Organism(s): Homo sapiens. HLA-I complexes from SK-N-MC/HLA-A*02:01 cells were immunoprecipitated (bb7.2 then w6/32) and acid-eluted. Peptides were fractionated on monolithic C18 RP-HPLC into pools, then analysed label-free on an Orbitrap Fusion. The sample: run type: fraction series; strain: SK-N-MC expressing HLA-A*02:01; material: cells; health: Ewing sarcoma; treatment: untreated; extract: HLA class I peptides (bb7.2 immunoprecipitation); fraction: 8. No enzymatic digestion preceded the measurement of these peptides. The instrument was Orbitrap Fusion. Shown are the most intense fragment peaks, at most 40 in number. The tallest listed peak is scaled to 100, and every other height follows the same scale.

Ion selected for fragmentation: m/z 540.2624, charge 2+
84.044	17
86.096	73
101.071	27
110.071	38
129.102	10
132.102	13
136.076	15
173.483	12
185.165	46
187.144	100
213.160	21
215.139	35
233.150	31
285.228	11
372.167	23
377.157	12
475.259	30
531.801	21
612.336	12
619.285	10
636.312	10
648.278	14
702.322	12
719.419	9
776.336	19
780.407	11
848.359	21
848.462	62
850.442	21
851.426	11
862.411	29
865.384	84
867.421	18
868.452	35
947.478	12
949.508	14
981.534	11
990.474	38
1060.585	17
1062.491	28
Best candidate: TLYAHFEQA [0.99]
Mods: none
Chemical formula: C50H70N12O15
Theoretical neutral mass: 1078.5084 Da
Error: +1.7 ppm
Explained intensity: 50%
Measured neutral mass: 1078.510 Da
Order not fixed by the main ion series: T1-L2, A4-E7
Fragment assignments: 187.144: a2 | 865.384: y7 | 86.096: imm(L/I) | 110.071: imm(H) | 990.474: b8 | 215.139: b2 | 862.411: b7 | 101.071: imm(Q) | 372.167: int. YAH | 848.359: y7-NH3 | 84.044: imm(E-H2O) | 136.076: imm(Y) | 702.322: y6
Further peaks fit a co-eluting peptide: VLQQHLETL (2+, m/z 540.81): 132.102: y1 | 213.160: b2 | 233.150: y2 | 612.336: y5 | 719.419: b6 | 848.462: b7 | 868.452: y7 | 949.508: b8 | 981.534: y8